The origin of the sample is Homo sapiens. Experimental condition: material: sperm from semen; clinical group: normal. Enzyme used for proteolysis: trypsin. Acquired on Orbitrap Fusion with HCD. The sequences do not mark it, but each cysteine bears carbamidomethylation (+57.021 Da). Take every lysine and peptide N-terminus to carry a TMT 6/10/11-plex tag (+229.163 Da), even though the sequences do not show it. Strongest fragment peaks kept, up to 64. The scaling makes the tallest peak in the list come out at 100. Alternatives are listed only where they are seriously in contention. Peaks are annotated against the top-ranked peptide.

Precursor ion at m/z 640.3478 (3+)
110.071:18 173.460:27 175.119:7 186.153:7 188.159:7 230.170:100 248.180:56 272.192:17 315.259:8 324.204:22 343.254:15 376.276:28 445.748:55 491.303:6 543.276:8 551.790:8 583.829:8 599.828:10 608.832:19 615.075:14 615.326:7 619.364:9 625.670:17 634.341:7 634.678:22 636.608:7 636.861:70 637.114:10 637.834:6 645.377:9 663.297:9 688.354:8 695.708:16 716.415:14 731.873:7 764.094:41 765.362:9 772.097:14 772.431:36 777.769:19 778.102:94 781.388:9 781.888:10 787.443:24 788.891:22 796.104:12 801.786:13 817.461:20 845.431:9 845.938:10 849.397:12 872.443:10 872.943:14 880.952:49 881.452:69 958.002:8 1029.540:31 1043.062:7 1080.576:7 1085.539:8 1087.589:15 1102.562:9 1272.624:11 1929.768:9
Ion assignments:
* 230.170 = cleaved tag
* 315.259 = a(1)
* 324.204 = y(3)^2
* 343.254 = b(1)
* 376.276 = y(1)
* 445.748 = y(5)^2
* 491.303 = y(2)
* 543.276 = y(7)-NH3^2
* 551.790 = y(7)^2
* 634.341 = precursor-H2O^3
* 637.834 = y(9)^2
* 645.377 = b(4)
* 688.354 = y(10)^2
* 716.415 = b(5)
* 731.873 = y(11)^2
* 788.891 = y(12)^2
* 817.461 = b(6)
* 1029.540 = b(8)
* 1085.539 = y(7)-NH3
* 1102.562 = y(7)
* 1272.624 = b(10)
Peptide call: INSTATPDQDRDK (confidence 99%)
Molecular formula: C74[13C]8H137N21[15N]2O29 | Theoretical neutral mass: 1918.0162 Da | Error: +2.8 ppm | Intensity explained: 32% | Bond coverage: 10 of 12 | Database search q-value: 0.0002 | Species: Homo sapiens | Residues whose order the peaks leave open: P7-D8, Q9-D10